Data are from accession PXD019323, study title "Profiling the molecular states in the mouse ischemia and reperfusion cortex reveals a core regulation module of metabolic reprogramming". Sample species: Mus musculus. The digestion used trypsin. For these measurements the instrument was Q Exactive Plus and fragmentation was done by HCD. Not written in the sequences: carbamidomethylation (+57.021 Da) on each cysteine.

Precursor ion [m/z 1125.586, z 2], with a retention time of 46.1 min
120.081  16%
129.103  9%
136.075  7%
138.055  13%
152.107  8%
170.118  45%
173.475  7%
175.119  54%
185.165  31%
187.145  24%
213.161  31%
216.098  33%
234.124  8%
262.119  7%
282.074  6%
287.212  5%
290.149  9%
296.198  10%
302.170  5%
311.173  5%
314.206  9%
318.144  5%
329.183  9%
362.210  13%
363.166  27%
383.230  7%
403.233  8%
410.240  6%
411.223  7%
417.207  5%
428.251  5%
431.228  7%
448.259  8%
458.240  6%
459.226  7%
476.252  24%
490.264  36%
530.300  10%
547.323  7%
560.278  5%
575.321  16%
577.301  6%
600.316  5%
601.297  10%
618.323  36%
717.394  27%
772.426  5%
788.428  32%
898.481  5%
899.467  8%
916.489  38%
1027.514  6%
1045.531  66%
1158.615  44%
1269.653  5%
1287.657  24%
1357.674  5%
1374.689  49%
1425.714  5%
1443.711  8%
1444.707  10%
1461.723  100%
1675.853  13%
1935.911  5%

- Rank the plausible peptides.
  - VLTNFK(+86.04)SSEIEQAVQSLDR 90%

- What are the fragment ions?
  120.081 (imm F); 175.119 (y_1); 185.165 (a_2); 213.161 (b_2); 216.098 (int TN); 234.124 (int NF-CO); 262.119 (int NF); 290.149 (y_2); 296.198 (b_3-H2O); 302.170 (int K(+86.04)S); 311.173 (int LTN-H2O); 314.206 (b_3); 329.183 (int LTN); 362.210 (int FK(+86.04)); 363.166 (int TNF); 403.233 (y_3); 410.240 (b_4-H2O); 411.223 (b_4-NH3); 428.251 (b_4); 476.252 (int NFK(+86.04)); 490.264 (y_4); 547.323 (a_5); 575.321 (b_5); 577.301 (int TNFK(+86.04)); 600.316 (y_5-H2O); 601.297 (y_5-NH3); 618.323 (y_5); 717.394 (y_6); 772.426 (b_6-NH3); 788.428 (y_7); 898.481 (y_8-H2O); 899.467 (y_8-NH3); 916.489 (y_8); 1027.514 (y_9-H2O); 1045.531 (y_9); 1158.615 (y_10); 1269.653 (y_11-H2O); 1287.657 (y_11); 1357.674 (y_12-NH3); 1374.689 (y_12); 1443.711 (y_13-H2O); 1444.707 (y_13-H2O 13C); 1461.723 (y_13); 1675.853 (y_14)

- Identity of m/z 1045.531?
  m/z: 1045.531 | Ion: y_9 | Description: the last 9 residues (EQAVQSLDR), charge 1+

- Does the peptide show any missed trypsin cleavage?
  No site was missed.